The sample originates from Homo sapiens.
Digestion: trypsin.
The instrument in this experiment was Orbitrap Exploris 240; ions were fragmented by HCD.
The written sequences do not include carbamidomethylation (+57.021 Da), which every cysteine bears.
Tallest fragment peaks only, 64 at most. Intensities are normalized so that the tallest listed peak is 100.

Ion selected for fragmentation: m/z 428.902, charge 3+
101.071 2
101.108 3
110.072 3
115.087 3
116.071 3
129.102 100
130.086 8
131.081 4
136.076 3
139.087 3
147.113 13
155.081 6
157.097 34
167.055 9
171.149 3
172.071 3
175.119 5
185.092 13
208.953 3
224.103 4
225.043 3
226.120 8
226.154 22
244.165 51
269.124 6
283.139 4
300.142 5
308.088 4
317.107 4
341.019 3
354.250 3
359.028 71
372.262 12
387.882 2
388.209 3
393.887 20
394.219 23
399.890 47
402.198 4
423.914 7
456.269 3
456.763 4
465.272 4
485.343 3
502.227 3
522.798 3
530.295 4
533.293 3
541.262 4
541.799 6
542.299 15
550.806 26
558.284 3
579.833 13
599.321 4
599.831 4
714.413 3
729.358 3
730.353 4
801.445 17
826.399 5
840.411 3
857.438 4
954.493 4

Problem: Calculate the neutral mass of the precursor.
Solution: Taking the proton mass 1.00728 off the m/z and then multiplying by 3 gives 1283.684 Da.

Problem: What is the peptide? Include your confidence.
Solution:
#1 SPGNKSDNIKPK | secure

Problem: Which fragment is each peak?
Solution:
m/z 147.113: y1
m/z 244.165: y2
m/z 372.262: y3
m/z 485.343: y4
m/z 714.413: y6
m/z 801.445: y7
m/z 465.272: y8(2+)
m/z 550.806: y10(2+)
m/z 399.890: y11(3+)
m/z 185.092: b2
m/z 129.102: y1-H2O
m/z 130.086: y1-NH3
m/z 226.154: y2-H2O
m/z 354.250: y3-H2O
m/z 456.269: y8-H2O(2+)
m/z 456.763: y8-NH3(2+)
m/z 541.799: y10-H2O(2+)
m/z 224.103: b3-H2O
m/z 157.097: a2
m/z 269.124: int PGN
m/z 317.107: int SDN
m/z 101.108: K immonium